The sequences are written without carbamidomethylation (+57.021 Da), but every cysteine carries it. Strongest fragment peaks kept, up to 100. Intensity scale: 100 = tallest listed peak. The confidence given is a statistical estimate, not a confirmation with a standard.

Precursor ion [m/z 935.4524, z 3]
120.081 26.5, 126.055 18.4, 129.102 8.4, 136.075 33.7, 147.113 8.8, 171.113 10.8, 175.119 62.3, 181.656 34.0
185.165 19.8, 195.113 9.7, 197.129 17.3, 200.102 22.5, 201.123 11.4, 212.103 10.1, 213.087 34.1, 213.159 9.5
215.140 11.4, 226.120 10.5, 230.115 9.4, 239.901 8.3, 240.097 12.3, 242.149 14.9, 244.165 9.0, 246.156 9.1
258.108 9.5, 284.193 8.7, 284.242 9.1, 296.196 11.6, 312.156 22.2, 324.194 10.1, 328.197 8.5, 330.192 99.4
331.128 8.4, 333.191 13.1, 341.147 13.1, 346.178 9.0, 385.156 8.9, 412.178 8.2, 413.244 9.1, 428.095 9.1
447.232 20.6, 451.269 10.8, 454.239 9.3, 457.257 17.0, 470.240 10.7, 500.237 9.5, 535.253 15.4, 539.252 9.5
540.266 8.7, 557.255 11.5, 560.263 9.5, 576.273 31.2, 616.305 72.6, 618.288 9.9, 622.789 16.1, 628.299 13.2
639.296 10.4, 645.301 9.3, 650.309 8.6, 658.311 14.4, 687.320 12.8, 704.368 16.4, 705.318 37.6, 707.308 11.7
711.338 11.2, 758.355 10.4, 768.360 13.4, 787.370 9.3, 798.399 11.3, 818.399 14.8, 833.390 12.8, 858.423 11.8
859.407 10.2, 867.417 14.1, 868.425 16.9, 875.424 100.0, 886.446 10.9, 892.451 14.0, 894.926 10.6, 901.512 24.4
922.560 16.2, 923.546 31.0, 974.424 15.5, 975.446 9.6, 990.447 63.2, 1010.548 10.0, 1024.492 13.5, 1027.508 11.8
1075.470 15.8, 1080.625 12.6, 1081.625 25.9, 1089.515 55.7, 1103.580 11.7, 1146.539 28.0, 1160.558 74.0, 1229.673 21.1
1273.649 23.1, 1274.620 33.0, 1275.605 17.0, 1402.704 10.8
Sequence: SGTPDVASAVGM(+15.99)ATAAQIAVDGLEENSAR, secure
Mods: oxidation on M12; Elemental formula: C114H190N34O46S; Calculated mass: 2803.3294 Da; Bond coverage: 15 of 28; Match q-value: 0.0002; Source protein: IscS-like cysteine desulfurase (iscS, P9WQ71); Location: 238-266; Precursor neutral mass: 2803.335 Da; Order not shown by the fragments: S1-V6, S8-M12, A13-Q17
Fragment annotation: 175.119: y1 | 246.156: y2 | 333.191: y3 | 447.232: y4 | 576.273: y5 | 705.318: y6 | 818.399: y7 | 875.424: y8 | 990.447: y9 | 1089.515: y10 | 1160.558: y11 | 1273.649: y12 | 858.423: y17^2 | 557.255: b6 | 628.299: b7 | 539.252: b6-18 | 768.360: b9-18 | 867.417: b10-18 | 212.103: int ASA-18 | 230.115: int ASA | 312.156: int PDV

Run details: The origin of the sample is Mycobacterium tuberculosis H37Rv. Proteolysis: trypsin. The mass spectrometer was Orbitrap Eclipse.